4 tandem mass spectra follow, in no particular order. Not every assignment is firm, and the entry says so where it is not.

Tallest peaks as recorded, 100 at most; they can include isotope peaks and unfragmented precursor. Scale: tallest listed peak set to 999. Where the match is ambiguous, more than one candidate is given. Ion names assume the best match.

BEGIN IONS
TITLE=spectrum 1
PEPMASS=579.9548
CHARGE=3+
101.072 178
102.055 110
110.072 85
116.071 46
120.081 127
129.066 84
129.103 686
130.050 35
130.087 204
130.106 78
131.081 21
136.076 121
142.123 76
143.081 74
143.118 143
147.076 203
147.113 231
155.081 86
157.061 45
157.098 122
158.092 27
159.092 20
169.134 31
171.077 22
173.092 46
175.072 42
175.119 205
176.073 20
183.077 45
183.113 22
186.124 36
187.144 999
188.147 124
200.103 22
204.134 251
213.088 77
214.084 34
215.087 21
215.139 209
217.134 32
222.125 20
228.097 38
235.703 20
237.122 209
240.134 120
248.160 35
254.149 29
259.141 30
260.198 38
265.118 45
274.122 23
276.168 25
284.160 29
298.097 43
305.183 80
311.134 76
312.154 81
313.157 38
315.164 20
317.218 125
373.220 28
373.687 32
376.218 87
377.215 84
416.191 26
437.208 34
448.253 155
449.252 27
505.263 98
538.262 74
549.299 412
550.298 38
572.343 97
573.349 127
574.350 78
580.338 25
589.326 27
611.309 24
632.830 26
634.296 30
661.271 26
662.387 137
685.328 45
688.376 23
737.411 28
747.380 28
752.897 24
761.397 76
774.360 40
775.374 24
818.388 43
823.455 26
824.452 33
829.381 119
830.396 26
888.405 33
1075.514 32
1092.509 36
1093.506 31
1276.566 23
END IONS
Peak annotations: 110.072 -> imm. H | 136.076 -> imm. Y | 158.092 -> y(1)-NH3 | 175.119 -> y(1) | 237.122 -> a(2) | 259.141 -> y(2)-NH3 | 265.118 -> b(2) | 276.168 -> y(2) | 315.164 -> internal-LNS | 377.215 -> y(3) | 448.253 -> y(4) | 449.252 -> y(4) isotope | 549.299 -> y(5) | 550.298 -> y(5) isotope | 661.271 -> b(5) | 662.387 -> y(6) | 774.360 -> b(6) | 888.405 -> b(7)
Call: TYVHC[Carbamidomethyl]LNSTLTATTR, probability 0.99
Share of listed intensity explained: 20%
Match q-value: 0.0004
Neutral mass: 1736.843 Da
Stretches of unproven order: T1-Y2, V3-C5, S8-T9

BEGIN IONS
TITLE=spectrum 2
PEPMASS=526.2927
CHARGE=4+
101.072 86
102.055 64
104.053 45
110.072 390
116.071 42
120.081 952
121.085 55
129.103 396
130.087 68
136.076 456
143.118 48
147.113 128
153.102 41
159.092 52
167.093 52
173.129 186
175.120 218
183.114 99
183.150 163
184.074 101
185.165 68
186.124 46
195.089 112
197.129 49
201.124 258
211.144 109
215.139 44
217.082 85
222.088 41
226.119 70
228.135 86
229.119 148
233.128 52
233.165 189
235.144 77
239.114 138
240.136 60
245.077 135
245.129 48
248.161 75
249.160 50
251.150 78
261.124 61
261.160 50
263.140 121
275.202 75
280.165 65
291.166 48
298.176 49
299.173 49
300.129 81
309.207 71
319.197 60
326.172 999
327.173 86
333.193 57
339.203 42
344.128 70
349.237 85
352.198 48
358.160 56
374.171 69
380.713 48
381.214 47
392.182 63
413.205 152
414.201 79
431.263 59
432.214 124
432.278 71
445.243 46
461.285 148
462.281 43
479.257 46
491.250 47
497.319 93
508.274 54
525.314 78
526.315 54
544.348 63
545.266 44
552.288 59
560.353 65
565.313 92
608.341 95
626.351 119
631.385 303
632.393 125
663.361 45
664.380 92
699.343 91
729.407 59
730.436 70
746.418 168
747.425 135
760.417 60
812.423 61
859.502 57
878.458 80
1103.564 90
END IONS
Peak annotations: 102.055 -> a(1) | 120.081 -> imm. F | 121.085 -> imm. F isotope | 175.120 -> y(1) | 228.135 -> internal-AVG | 240.136 -> b(2)-H2O | 280.165 -> internal-PSI-H2O | 298.176 -> internal-PSI | 358.160 -> internal-IDE | 461.285 -> y(4) | 552.288 -> y(10)++ | 560.353 -> y(5) | 608.341 -> b(6)-H2O | 626.351 -> b(6) | 631.385 -> y(6) | 632.393 -> y(6) isotope | 746.418 -> y(7) | 747.425 -> y(7) isotope | 859.502 -> y(8) | 1103.564 -> y(10)
Call: EKAPSIIFIDELDAVGTKR, probability 0.90
Share of listed intensity explained: 27%
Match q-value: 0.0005
Neutral mass: 2101.142 Da
Stretches of unproven order: E1-I6, I7-I9, D10-E11, G16-K18

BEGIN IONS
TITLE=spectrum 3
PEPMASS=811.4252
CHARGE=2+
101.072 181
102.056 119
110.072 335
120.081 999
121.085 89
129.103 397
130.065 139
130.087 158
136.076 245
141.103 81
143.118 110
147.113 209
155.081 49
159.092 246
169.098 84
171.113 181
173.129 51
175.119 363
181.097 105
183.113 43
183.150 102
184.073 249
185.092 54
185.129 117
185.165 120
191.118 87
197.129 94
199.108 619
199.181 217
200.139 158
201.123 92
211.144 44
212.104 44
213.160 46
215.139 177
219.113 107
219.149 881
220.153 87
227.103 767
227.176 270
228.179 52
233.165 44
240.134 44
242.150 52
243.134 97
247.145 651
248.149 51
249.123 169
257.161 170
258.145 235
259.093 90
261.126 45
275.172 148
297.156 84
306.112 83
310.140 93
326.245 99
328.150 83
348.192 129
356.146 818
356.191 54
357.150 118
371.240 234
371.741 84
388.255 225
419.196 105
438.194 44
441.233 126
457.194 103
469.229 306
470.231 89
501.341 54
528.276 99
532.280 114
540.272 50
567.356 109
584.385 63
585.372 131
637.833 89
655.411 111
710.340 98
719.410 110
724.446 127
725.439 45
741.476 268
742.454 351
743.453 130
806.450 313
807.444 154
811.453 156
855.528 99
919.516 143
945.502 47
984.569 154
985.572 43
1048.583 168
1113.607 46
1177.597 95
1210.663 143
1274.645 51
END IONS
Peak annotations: 101.072 -> imm. Q | 102.056 -> imm. E | 120.081 -> imm. F | 121.085 -> imm. F isotope | 129.103 -> y(1)-H2O | 130.087 -> y(1)-NH3 | 147.113 -> y(1) | 219.149 -> a(2) | 220.153 -> a(2) isotope | 247.145 -> b(2) | 248.149 -> b(2) isotope | 257.161 -> y(2)-H2O | 258.145 -> y(2)-NH3 | 275.172 -> y(2) | 306.112 -> internal-SAM[Oxidation] | 310.140 -> internal-TPE-H2O | 328.150 -> internal-TPE | 348.192 -> b(3) | 356.146 -> internal-PEE | 357.150 -> internal-PEE isotope | 388.255 -> y(3) | 419.196 -> internal-ISAM[Oxidation] | 457.194 -> internal-TPEE | 469.229 -> internal-PEEI | 470.231 -> internal-PEEI isotope | 501.341 -> y(4) | 637.833 -> y(11)++ | 655.411 -> y(6)-CH4SO | 719.410 -> y(6) | 806.450 -> y(7) | 855.528 -> y(8)-CH4SO | 919.516 -> y(8) | 984.569 -> y(9)-CH4SO | 985.572 -> y(9)-CH4SO isotope | 1048.583 -> y(9) | 1177.597 -> y(10) | 1210.663 -> y(11)-CH4SO | 1274.645 -> y(11)
Call: VFTPEEISAM[Oxidation]ILQK, probability 0.99
Share of listed intensity explained: 48%
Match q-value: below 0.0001
Neutral mass: 1620.836 Da
Stretches of unproven order: V1-F2, A9-M10

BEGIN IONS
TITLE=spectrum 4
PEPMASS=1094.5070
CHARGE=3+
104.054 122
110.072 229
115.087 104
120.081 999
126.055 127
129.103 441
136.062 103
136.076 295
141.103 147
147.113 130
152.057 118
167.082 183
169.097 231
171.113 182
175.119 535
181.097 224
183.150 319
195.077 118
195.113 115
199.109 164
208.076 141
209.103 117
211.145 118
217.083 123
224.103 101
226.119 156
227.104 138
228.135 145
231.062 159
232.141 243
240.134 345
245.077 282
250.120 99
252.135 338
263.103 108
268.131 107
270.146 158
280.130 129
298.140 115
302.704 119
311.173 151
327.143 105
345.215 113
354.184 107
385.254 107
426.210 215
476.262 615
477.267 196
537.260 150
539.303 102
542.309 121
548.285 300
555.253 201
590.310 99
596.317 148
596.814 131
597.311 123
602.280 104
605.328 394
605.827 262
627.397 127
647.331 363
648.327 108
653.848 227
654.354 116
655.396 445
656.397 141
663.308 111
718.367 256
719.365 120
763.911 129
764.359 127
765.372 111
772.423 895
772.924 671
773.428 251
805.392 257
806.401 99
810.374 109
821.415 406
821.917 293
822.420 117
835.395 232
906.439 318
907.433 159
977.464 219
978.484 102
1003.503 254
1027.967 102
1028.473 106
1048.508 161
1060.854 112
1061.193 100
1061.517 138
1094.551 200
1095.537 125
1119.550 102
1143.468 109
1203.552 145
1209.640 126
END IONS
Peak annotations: 175.119 -> y(1) | 327.143 -> b(3)-H2O | 426.210 -> b(4)-H2O | 548.285 -> y(6) | 663.308 -> y(7) | 764.359 -> y(8) | 765.372 -> y(19)-H2O++ | 835.395 -> y(9) | 906.439 -> y(10) | 977.464 -> y(11) | 1048.508 -> y(12) | 1119.550 -> y(13)
Call: AWSVVS[Phospho]LGGPAAAAETGEGSAAAAAAAAATDSAGGTR, probability 0.45; or AWS[Phospho]VVSLGGPAAAAETGEGSAAAAAAAAATDSAGGTR, probability 0.30; or AWSVVSLGGPAAAAETGEGS[Phospho]AAAAAAAAATDSAGGTR, probability 0.10
Neutral mass: 3280.499 Da

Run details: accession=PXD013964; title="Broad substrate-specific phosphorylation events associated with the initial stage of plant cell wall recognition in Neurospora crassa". Species of origin: Neurospora crassa. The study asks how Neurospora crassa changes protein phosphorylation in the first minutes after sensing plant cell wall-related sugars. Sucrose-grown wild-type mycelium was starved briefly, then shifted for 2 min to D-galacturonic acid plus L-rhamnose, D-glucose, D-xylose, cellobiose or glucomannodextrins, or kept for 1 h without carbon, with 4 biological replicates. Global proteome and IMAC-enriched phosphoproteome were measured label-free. Cleaved with trypsin. Measured on Q Exactive.